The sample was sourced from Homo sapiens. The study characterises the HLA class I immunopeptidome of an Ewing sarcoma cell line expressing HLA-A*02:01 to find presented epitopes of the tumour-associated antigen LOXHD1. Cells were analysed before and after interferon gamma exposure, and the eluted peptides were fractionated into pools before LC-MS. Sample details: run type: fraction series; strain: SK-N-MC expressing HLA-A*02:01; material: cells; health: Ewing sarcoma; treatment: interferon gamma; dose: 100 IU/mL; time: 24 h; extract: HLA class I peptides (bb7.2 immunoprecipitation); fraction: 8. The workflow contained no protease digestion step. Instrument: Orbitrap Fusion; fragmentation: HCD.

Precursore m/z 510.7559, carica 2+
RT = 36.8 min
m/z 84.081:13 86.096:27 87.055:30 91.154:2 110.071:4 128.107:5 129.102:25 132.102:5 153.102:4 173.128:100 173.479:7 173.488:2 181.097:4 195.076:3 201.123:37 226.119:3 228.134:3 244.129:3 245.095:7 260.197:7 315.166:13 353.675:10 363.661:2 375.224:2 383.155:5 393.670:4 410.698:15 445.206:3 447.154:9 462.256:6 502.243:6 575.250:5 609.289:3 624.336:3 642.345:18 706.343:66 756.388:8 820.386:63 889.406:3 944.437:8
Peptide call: SLNPM(ox)SDKL, 0.99
Formula: C42H73N11O16S
Precursor mass error: +1.5 ppm
Intensity explained: 85%
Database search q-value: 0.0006
Precursor neutral mass: 1019.497 Da
Order not fixed by the main ion series: S1-L2
Fragment matches: [(132.102, "y1"), (260.197, "y2"), (375.224, "y3"), (462.256, "y4"), (609.289, "y5"), (706.343, "y6"), (353.675, "y6^2"), (820.386, "y7"), (410.698, "y7^2"), (201.123, "b2"), (315.166, "b3"), (889.406, "b8"), (445.206, "b8^2"), (642.345, "y6-64"), (756.388, "y7-64"), (173.128, "a2"), (502.243, "precursor-17^2"), (228.134, "internal LN"), (244.129, "internal DK"), (245.095, "internal PM(ox)"), (447.154, "internal PM(ox)SD"), (575.250, "internal PM(ox)SDK"), (84.081, "immonium K-17"), (86.096, "immonium L/I"), (87.055, "immonium N")]